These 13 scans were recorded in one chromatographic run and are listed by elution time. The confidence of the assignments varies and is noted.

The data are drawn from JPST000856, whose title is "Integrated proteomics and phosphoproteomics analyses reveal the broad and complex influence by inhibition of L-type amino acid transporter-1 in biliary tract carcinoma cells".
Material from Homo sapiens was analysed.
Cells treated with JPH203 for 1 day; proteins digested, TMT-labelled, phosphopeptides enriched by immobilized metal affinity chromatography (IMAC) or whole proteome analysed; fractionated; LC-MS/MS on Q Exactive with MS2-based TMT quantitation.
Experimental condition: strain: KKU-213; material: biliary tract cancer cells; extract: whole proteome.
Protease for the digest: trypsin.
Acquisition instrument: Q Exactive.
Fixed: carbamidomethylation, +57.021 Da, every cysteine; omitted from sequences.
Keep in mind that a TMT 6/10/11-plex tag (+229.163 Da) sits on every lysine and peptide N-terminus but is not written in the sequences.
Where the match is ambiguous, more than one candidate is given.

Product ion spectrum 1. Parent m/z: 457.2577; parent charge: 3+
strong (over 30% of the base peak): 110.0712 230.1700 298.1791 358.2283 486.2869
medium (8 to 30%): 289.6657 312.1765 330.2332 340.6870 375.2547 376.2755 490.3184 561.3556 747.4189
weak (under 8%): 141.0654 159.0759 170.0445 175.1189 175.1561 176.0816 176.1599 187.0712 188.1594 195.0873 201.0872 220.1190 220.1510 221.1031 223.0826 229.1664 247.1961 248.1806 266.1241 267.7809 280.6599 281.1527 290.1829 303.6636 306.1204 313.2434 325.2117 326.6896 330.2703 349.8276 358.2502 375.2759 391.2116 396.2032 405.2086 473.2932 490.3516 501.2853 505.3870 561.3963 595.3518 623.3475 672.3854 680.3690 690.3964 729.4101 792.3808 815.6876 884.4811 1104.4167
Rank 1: QQHGEANK, 99%
Measured neutral mass: 1368.751 Da
Identified fragments: y1 +K at 376.2755; y2 +N at 490.3184; y3 +A at 561.3556; y4 +E at 690.3964; y5 +G at 747.4189; y6 +H at 884.4811; b1 +Q at 358.2283; b2 +Q at 486.2869; b3 +H at 623.3475; b3++ at 312.1765; b4 +G at 680.3690; b4++ at 340.6870; b5++ +E at 405.2086; y2-NH3 at 473.2932; y4-H2O at 672.3854; y5-H2O at 729.4101; b3-NH3++ at 303.6636; b5-NH3 at 792.3808; b5-H2O++ at 396.2032; a1 at 330.2332; a3 at 595.3518; int GE-CO at 159.0759; int GE at 187.0712; int HG at 195.0873; int EA at 201.0872; int QH at 266.1241; imm. H at 110.0712; whole tag at 230.1700

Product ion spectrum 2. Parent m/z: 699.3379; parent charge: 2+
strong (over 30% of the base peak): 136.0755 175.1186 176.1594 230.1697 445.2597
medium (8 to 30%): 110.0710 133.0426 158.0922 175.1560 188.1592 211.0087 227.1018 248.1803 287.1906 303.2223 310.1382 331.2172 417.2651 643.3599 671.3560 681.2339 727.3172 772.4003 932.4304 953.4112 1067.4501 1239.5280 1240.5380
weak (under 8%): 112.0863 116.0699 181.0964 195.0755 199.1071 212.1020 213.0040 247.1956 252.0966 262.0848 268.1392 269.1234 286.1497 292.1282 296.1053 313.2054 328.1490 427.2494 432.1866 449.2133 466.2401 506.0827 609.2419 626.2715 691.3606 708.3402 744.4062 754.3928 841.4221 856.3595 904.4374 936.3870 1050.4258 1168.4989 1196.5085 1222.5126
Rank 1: TNPETCYQR, 99%
Measured neutral mass: 1396.661 Da
Identified fragments: y1 +R at 175.1186; y3 +YQ at 466.2401; y4 +C at 626.2715; y5 +T at 727.3172; y6 +E at 856.3595; y7 +P at 953.4112; y8 +N at 1067.4501; b1 +T at 331.2172; b2 +N at 445.2597; b4 +PE at 671.3560; b5 +T at 772.4003; b6 +C at 932.4304; y1-NH3 at 158.0922; y2-NH3 at 286.1497; y3-NH3 at 449.2133; y4-NH3 at 609.2419; y7-NH3 at 936.3870; y8-NH3 at 1050.4258; b2-H2O at 427.2494; b5-H2O at 754.3928; a1 at 303.2223; a2 at 417.2651; a4 at 643.3599; a5 at 744.4062; a6 at 904.4374; int PE-CO at 199.1071; int NP at 212.1020; int PE at 227.1018; int TC at 262.0848; int YQ at 292.1282; int PET-H2O at 310.1382; int PET at 328.1490; imm. R-NH3 at 112.0863; imm. C(cam) at 133.0426; imm. Y at 136.0755; whole tag at 230.1697

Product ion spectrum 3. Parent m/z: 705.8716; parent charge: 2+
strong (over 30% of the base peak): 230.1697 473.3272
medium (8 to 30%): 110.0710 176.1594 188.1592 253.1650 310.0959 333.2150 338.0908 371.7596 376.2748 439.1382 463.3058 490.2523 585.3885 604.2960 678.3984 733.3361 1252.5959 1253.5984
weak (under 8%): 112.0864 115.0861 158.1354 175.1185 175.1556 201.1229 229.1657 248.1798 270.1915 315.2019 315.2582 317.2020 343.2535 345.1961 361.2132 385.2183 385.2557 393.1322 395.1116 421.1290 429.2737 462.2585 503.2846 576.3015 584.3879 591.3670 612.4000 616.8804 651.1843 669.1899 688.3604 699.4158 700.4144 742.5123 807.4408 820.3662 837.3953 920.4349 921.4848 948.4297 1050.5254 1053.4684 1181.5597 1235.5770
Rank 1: MENESQSK, 99%
Measured neutral mass: 1409.729 Da
Identified fragments: y1 +K at 376.2748; y2 +S at 463.3058; y3 +Q at 591.3670; y4 +S at 678.3984; y5 +E at 807.4408; y6 +N at 921.4848; y7 +E at 1050.5254; b1 +M at 361.2132; b2 +E at 490.2523; b3 +N at 604.2960; b4 +E at 733.3361; b5 +S at 820.3662; b6 +Q at 948.4297; a1 at 333.2150; a2 at 462.2585; a3 at 576.3015; a6 at 920.4349; whole tag at 230.1697

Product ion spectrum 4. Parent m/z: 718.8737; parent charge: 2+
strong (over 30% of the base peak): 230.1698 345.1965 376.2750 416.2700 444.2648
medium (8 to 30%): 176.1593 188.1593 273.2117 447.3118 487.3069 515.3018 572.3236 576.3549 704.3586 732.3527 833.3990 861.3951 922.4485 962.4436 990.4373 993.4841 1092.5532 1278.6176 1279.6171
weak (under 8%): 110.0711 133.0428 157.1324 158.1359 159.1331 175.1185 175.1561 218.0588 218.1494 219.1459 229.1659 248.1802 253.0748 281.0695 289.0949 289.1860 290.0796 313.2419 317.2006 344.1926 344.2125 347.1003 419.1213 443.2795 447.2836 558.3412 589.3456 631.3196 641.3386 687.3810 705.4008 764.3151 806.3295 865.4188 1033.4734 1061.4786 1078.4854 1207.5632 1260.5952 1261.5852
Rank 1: DVAGCEEAK, 99%
Measured neutral mass: 1435.733 Da
Identified fragments: y1 +K at 376.2750; y2 +A at 447.3118; y3 +E at 576.3549; y4 +E at 705.4008; y5 +C at 865.4188; y6 +G at 922.4485; y7 +A at 993.4841; y8 +V at 1092.5532; b1 +D at 345.1965; b2 +V at 444.2648; b3 +A at 515.3018; b4 +G at 572.3236; b5 +C at 732.3527; b6 +E at 861.3951; b7 +E at 990.4373; b8 +A at 1061.4786; y3-H2O at 558.3412; y4-H2O at 687.3810; y4-H2O++ at 344.1926; a1 at 317.2006; a2 at 416.2700; a3 at 487.3069; a5 at 704.3586; a6 at 833.3990; a7 at 962.4436; a8 at 1033.4734; int GC at 218.0588; int AGC at 289.0949; int CE at 290.0796; int GCE at 347.1003; int CEE at 419.1213; imm. C(cam) at 133.0428; whole tag at 230.1698

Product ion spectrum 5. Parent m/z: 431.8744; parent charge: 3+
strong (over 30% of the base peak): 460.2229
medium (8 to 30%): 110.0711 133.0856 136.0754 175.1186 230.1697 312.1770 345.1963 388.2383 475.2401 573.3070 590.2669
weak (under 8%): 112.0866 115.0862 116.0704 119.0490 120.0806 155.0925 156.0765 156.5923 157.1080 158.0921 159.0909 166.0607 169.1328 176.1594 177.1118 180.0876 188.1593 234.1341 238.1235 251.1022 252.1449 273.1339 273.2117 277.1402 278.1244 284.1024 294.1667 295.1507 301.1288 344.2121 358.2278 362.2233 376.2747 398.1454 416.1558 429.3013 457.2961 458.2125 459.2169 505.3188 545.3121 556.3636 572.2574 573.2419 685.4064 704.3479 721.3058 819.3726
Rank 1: DDLMDYHR, 99%
Measured neutral mass: 1292.601 Da
Identified fragments: y1 +R at 175.1186; y2 +H at 312.1770; y2++ at 156.5923; y3 +Y at 475.2401; y3++ at 238.1235; y4 +D at 590.2669; y5 +M at 721.3058; b1 +D at 345.1963; b2 +D at 460.2229; b3 +L at 573.3070; b4 +M at 704.3479; b5 +D at 819.3726; y1-H2O at 157.1080; y1-NH3 at 158.0921; y2-H2O at 294.1667; y2-NH3 at 295.1507; y3-NH3 at 458.2125; y4-H2O at 572.2574; y4-NH3 at 573.2419; a3 at 545.3121; int YH-CO at 273.1339; int YH at 301.1288; int DYH at 416.1558; imm. H at 110.0711; imm. R-NH3 at 112.0866; imm. Y at 136.0754; whole tag at 230.1697

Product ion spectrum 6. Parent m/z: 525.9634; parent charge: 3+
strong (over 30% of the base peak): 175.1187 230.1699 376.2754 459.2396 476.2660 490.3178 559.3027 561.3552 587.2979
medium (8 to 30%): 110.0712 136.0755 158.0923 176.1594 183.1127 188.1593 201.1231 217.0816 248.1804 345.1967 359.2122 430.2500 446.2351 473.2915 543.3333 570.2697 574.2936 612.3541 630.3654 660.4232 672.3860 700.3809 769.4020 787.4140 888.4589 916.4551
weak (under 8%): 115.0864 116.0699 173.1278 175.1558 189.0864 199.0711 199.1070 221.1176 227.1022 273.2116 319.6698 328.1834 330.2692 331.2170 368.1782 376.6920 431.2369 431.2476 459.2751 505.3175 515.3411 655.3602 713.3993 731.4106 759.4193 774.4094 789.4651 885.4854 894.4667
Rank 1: DNQLSEVANK, 99%
Measured neutral mass: 1574.868 Da
Identified fragments: y1 +K at 376.2754; y2 +N at 490.3178; y3 +A at 561.3552; y4 +V at 660.4232; y5 +E at 789.4651; b1 +D at 345.1967; b2 +N at 459.2396; b3 +Q at 587.2979; b4 +L at 700.3809; b5 +S at 787.4140; b6 +E at 916.4551; y2-NH3 at 473.2915; b3-NH3 at 570.2697; b5-H2O at 769.4020; a2 at 431.2476; a3 at 559.3027; a4 at 672.3860; a5 at 759.4193; a6 at 888.4589; int LS-CO at 173.1278; int LS-H2O at 183.1127; int SE-CO at 189.0864; int SE-H2O at 199.0711; int LS at 201.1231; int SE at 217.0816; whole tag at 230.1699

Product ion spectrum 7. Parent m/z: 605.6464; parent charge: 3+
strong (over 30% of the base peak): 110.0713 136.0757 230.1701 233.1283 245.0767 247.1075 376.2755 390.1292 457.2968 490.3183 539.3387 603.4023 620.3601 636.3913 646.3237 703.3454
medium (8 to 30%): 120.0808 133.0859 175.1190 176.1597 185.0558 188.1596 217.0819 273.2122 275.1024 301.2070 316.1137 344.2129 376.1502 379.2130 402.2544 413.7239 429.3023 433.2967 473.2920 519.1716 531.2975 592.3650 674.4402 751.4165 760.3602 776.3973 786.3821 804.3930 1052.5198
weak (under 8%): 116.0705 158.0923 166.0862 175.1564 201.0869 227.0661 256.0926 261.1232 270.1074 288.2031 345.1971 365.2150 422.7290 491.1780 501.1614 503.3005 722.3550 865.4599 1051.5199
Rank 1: ATEDGTPYDPYK, 99%
Measured neutral mass: 1813.917 Da
Identified fragments: y1 +K at 376.2755; y2 +Y at 539.3387; y3 +P at 636.3913; y4 +D at 751.4165; b1 +A at 301.2070; b2 +T at 402.2544; b3 +E at 531.2975; b4 +D at 646.3237; b5 +G at 703.3454; b6 +T at 804.3930; b6-H2O at 786.3821; a1 at 273.2122; a3 at 503.3005; a6 at 776.3973; int PYD at 376.1502; imm. Y at 136.0757; whole tag at 230.1701

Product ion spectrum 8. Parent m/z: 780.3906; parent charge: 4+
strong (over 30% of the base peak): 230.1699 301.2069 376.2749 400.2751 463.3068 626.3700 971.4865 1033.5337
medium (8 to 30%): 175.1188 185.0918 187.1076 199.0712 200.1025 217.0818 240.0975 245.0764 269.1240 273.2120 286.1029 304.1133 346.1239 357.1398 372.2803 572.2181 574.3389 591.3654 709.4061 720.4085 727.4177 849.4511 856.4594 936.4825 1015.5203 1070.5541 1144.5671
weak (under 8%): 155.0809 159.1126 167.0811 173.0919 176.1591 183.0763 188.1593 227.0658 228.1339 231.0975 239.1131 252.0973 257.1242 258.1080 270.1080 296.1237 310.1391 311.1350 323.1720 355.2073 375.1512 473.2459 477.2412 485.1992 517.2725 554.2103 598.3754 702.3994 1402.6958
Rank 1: AVPETEDVQASVSDTAQQPSEEQSK, 99%
Measured neutral mass: 3117.533 Da
Identified fragments: y1 +K at 376.2749; y2 +S at 463.3068; y3 +Q at 591.3654; y4 +E at 720.4085; y5 +E at 849.4511; y6 +S at 936.4825; y7 +P at 1033.5337; y7++ at 517.2725; b1 +A at 301.2069; b2 +V at 400.2751; b4 +PE at 626.3700; b5 +T at 727.4177; b6 +E at 856.4594; b7 +D at 971.4865; b8 +V at 1070.5541; y3-NH3 at 574.3389; y4-H2O at 702.3994; y7-H2O at 1015.5203; y8-NH3 at 1144.5671; b5-H2O at 709.4061; a1 at 273.2120; a2 at 372.2803; a4 at 598.3754; int TA-H2O at 155.0809; int SV-CO at 159.1126; int PS-H2O at 167.0811; int TA at 173.0919; int PS at 185.0918; int SV at 187.1076; int DT-H2O at 199.0712; int QA at 200.1025; int DT at 217.0818; int ED-H2O at 227.0658; int VQ at 228.1339; int ET at 231.0975; int EQ-H2O at 240.0975; int ED at 245.0764; int QQ at 257.1242; int EQ at 258.1080; int SDT-H2O at 286.1029; int SDT at 304.1133; int TED at 346.1239; int SDTA at 375.1512; int PETED at 572.2181; whole tag at 230.1699

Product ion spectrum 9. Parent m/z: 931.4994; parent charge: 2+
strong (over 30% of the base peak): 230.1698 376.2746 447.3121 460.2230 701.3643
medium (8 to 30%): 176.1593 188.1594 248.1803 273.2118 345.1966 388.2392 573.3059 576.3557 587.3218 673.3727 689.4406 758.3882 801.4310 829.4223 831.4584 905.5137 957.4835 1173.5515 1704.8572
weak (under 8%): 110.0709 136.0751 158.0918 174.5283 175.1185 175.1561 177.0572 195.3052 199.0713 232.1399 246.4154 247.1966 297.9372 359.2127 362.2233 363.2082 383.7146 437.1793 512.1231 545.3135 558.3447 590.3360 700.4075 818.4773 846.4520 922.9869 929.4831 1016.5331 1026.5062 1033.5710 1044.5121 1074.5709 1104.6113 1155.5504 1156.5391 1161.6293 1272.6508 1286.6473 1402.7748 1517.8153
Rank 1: DDLQGAQSEIEAK, 99%
Measured neutral mass: 1860.984 Da
Identified fragments: y1 +K at 376.2746; y2 +A at 447.3121; y3 +E at 576.3557; y4 +I at 689.4406; y5 +E at 818.4773; y6 +S at 905.5137; y7 +Q at 1033.5710; y8 +A at 1104.6113; y9 +G at 1161.6293; y11 +LQ at 1402.7748; y12 +D at 1517.8153; b1 +D at 345.1966; b2 +D at 460.2230; b3 +L at 573.3059; b4 +Q at 701.3643; b5 +G at 758.3882; b6 +A at 829.4223; b7 +Q at 957.4835; b8 +S at 1044.5121; b9 +E at 1173.5515; b10 +I at 1286.6473; y3-H2O at 558.3447; y7-NH3 at 1016.5331; y10-NH3 at 1272.6508; b8-H2O at 1026.5062; b9-H2O at 1155.5504; b9-NH3 at 1156.5391; a3 at 545.3135; a4 at 673.3727; a6 at 801.4310; a7 at 929.4831; precursor-NH3++ at 922.9869; whole tag at 230.1698

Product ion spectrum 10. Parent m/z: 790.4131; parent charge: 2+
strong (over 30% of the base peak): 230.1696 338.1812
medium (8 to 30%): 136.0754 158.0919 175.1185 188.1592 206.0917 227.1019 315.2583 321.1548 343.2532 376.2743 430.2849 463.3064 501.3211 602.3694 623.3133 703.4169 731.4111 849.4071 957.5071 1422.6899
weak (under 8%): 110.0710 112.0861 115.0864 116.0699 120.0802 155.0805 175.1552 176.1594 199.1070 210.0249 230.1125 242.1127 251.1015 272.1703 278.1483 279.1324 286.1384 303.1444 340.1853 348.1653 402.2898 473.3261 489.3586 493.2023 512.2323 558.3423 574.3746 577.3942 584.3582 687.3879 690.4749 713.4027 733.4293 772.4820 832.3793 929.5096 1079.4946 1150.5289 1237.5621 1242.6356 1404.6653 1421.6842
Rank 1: LSATEPELGDYR, 99%
Measured neutral mass: 1578.812 Da
Identified fragments: y1 +R at 175.1185; y2 +Y at 338.1812; y5 +LGD at 623.3133; y7 +PE at 849.4071; y9 +TE at 1079.4946; y10 +A at 1150.5289; y11 +S at 1237.5621; b1 +L at 343.2532; b2 +S at 430.2849; b3 +A at 501.3211; b4 +T at 602.3694; b5 +E at 731.4111; b7 +PE at 957.5071; b10 +LGD at 1242.6356; y1-NH3 at 158.0919; y2-NH3 at 321.1548; y4-NH3 at 493.2023; y7-NH3 at 832.3793; b4-H2O at 584.3582; b5-H2O at 713.4027; a1 at 315.2583; a2 at 402.2898; a3 at 473.3261; a4 at 574.3746; a5 at 703.4169; a7 at 929.5096; int EP-CO at 199.1070; int EP at 227.1019; int LGD at 286.1384; int PEL at 340.1853; int PELGD at 512.2323; imm. R-NH3 at 112.0861; imm. Y at 136.0754; whole tag at 230.1696

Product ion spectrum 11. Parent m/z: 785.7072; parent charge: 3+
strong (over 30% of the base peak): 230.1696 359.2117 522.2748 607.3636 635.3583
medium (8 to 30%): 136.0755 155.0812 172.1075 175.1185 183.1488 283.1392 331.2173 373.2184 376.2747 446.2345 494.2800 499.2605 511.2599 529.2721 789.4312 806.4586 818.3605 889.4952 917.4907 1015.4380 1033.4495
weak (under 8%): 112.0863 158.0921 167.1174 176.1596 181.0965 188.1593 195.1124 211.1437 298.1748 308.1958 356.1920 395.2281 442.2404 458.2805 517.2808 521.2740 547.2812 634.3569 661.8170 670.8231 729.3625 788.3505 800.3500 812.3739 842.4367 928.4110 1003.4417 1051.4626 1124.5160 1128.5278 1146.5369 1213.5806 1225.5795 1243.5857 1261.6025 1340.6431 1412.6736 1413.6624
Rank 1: EYIPGQPPLSQSSDSS(+79.97)PTR, 60%; EYIPGQPPLSQSS(+79.97)DSSPTR, 15%; EYIPGQPPLSQS(+79.97)SDSSPTR, 15%; EYIPGQPPLSQSSDS(+79.97)SPTR, 5%
Measured neutral mass: 2354.100 Da
Identified fragments (best match): y1 +R at 175.1185; y3 +PT at 373.2184; b1 +E at 359.2117; b2 +Y at 522.2748; b3 +I at 635.3583; b5 +PG at 789.4312; b6 +Q at 917.4907; y1-NH3 at 158.0921; y3-NH3 at 356.1920; y4-H3PO4 at 442.2404; y5-H3PO4 at 529.2721; y8-H3PO4 at 818.3605; y10-H3PO4 at 1033.4495; y11-H3PO4 at 1146.5369; y12-H3PO4 at 1243.5857; y13-H3PO4 at 1340.6431; y13-H3PO4++ at 670.8231; a1 at 331.2173; a2 at 494.2800; a3 at 607.3636; a6 at 889.4952; int PG at 155.0812; int PP-CO at 167.1174; int IP-CO at 183.1488; int PP at 195.1124; int IP at 211.1437; int PGQ at 283.1392; int PLS at 298.1748; int PPL at 308.1958; int PPLS at 395.2281; imm. R-NH3 at 112.0863; imm. Y at 136.0755; whole tag at 230.1696

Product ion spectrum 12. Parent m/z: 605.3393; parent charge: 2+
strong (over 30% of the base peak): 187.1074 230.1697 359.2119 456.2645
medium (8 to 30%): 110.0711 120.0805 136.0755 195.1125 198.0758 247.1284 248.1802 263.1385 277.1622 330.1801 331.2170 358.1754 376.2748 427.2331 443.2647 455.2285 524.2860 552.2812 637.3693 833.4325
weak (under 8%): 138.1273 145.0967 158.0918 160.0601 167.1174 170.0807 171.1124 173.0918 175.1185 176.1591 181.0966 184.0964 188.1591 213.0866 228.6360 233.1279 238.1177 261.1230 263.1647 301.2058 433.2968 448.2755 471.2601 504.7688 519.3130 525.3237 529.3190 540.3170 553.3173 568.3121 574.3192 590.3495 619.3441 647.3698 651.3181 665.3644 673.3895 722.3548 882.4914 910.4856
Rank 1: EPPPPYLPA, 98%
Measured neutral mass: 1208.664 Da
Identified fragments: y2 +PA at 187.1074; b1 +E at 359.2119; b2 +P at 456.2645; b3 +P at 553.3173; b6 +PPY at 910.4856; a1 at 331.2170; a3 at 525.3237; a6 at 882.4914; int PPY at 358.1754; int PPPY at 455.2285; int PPYL at 471.2601; int PPPPY at 552.2812; int PPPYL at 568.3121; int PPPPYL at 665.3644; imm. Y at 136.0755; whole tag at 230.1697

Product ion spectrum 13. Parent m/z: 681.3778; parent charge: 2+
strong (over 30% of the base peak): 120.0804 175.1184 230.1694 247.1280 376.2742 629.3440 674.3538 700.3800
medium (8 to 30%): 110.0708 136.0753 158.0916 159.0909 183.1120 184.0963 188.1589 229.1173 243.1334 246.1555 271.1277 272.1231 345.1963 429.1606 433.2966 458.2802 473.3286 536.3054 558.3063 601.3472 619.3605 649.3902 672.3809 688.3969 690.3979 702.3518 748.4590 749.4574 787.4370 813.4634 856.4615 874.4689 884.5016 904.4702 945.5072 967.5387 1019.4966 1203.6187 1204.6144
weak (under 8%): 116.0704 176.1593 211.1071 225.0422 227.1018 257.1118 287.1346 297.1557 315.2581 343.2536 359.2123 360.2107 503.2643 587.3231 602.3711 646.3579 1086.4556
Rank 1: LDSELSALER, 99%
Measured neutral mass: 1360.741 Da
Identified fragments: y1 +R at 175.1184; y6 at 688.3969; y8 +SE at 904.4702; y9 +D at 1019.4966; b1 +L at 343.2536; b2 +D at 458.2802; b4 +SE at 674.3538; b5 +L at 787.4370; b6 +S at 874.4689; b7 +A at 945.5072; y1-NH3 at 158.0916; y2-NH3 at 287.1346; b6-H2O at 856.4615; a1 at 315.2581; a4 at 646.3579; whole tag at 230.1694